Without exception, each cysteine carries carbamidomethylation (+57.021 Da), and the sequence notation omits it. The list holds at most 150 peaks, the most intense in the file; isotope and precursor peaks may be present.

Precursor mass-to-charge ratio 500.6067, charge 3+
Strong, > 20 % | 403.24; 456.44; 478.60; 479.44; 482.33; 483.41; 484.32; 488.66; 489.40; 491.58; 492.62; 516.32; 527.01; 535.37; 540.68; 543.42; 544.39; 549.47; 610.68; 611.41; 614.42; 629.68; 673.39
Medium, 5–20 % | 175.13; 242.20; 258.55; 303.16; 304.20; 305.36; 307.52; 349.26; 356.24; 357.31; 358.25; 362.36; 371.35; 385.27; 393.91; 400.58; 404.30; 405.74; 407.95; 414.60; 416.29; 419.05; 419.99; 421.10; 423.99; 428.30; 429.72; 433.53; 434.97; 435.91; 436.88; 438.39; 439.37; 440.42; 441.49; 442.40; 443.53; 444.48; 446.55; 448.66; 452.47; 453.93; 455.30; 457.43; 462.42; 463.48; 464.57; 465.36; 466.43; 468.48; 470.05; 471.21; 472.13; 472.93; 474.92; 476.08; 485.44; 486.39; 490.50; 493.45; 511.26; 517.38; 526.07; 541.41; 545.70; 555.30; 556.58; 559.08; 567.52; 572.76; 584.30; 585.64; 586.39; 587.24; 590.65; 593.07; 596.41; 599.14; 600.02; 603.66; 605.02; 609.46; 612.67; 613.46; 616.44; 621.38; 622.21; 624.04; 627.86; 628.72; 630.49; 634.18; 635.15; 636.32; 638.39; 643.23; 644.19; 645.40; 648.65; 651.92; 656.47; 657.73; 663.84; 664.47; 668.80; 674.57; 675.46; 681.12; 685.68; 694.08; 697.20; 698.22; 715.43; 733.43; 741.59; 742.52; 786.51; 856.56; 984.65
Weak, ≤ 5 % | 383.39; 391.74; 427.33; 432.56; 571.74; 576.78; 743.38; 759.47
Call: LKELEQNEIVER
Estimated confidence: 99%
Modifications: none | Chemical formula: C64H110N18O23 | Intensity explained: 20% | Observed mass: 1498.798 Da
Labelled peaks: 175.13 (y1); 242.20 (b2); 304.20 (y2); 403.24 (y3); 404.30 (y3 isotope); 428.30 (b7^2); 444.48 (y7^2); 484.32 (b4); 516.32 (y4); 517.38 (y4 isotope); 549.47 (b9^2); 599.14 (b10^2); 645.40 (y5); 759.47 (y6); 984.65 (b8)

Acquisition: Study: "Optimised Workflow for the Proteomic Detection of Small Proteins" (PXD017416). The biological source of the sample is Bacillus subtilis subsp. subtilis str. 168. Recorded for this sample: strain: 168 trp+; material: cells (intracellular proteins); extract: Arg-C digest; method: LTQ Orbitrap Elite, CID. Precursor fragmentation: CID. Fragments were measured at unit resolution, so match them within 0.5 m/z.